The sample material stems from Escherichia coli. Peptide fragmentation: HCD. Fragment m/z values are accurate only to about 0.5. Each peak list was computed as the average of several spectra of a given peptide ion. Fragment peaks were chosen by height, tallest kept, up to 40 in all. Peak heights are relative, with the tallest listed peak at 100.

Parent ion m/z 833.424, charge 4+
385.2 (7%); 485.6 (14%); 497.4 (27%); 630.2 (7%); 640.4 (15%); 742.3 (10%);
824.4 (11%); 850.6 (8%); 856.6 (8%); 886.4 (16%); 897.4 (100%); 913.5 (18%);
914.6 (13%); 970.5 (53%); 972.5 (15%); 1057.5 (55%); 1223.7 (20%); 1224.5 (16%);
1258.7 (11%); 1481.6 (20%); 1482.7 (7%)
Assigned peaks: 385.2 (b8-H2O++); 485.6 (y10++); 640.4 (y6+); 742.3 (y22+++); 856.6 (y8+); 886.4 (b9+); 897.4 (b27+++); 913.5 (y9+); 914.6 (y9+ iso1); 970.5 (y10+); 1057.5 (y11+)
Hits:
* EGGHGTFTVGYFQVKPGTLPSLSGGDTGVSHLK (60%)